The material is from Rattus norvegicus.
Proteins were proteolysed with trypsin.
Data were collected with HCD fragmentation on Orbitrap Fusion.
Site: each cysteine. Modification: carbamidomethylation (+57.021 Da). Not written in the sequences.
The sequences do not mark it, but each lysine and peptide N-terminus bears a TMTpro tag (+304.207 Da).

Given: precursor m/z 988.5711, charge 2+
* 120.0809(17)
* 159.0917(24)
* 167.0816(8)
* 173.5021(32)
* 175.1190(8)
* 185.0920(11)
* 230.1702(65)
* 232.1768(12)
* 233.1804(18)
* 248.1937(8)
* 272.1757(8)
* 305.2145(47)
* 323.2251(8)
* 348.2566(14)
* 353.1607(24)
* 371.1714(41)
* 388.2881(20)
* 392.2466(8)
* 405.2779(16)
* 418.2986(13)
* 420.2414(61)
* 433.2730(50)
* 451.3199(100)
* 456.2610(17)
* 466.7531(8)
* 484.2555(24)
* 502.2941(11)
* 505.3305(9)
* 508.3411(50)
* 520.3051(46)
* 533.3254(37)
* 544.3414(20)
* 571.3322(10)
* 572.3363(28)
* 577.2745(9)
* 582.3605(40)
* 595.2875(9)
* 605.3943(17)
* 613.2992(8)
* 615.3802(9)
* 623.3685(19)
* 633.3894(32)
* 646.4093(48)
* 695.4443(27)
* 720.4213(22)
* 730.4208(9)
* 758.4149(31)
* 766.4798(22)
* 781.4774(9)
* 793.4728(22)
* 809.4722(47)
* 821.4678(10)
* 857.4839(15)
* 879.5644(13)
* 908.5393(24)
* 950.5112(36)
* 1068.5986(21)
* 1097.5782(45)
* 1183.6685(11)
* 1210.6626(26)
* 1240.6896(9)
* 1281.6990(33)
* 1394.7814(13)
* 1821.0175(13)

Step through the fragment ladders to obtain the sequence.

Precursor: m/z 988.5711; charge: 2+; neutral mass: 1975.128 Da.

With water plus a proton (19.018) as the starting point, the y ladder from the C-terminus reads:
y1 451.3199: +432.3021 = K(+304.21)
y2 508.3411: +57.0212 = G
y3 623.3685: +115.0274 = D
y5 793.4728: +170.1043 = a gap consistent with A + V, or G + L/I
y7 1068.5986: +275.1258 = a gap consistent with F + Q
Between the last y ion and the whole peptide (MH+): 907.54 = an open gap

Stepping through the b ions from the N-terminus, beginning from a proton (1.007):
b1 420.2414: +419.2341 = D with the terminal +304.21
b2 533.3254: +113.0840 = L/I
b3 646.4093: +113.0839 = L/I
b4 809.4722: +163.0629 = Y
b5 908.5393: +99.0671 = V
b7 1183.6685: +275.1292 = a gap consistent with F + Q
b8 1240.6896: +57.0211 = G

Between the cleavages of b 1240.6896 and y 623.3685, by the precursor mass: 113.08 = L/I

What the steps support is DLLYV[gap 275.1292]GLDGK; they leave the rest open. Each L may be isoleucine.

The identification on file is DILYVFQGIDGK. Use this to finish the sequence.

- FQ: calculated 275.127, observed 275.1292
Peptide mass: 1975.128 Da (calculated).

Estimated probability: 0.99
Ions assigned:
120.0809	imm F
305.2145	tag ion
392.2466	a_1
420.2414	b_1
451.3199	y_1
505.3305	a_2
508.3411	y_2
533.3254	b_2
623.3685	y_3
646.4093	b_3
781.4774	a_4
793.4728	y_5
809.4722	b_4
908.5393	b_5
1068.5986	y_7
1183.6685	b_7
1240.6896	b_8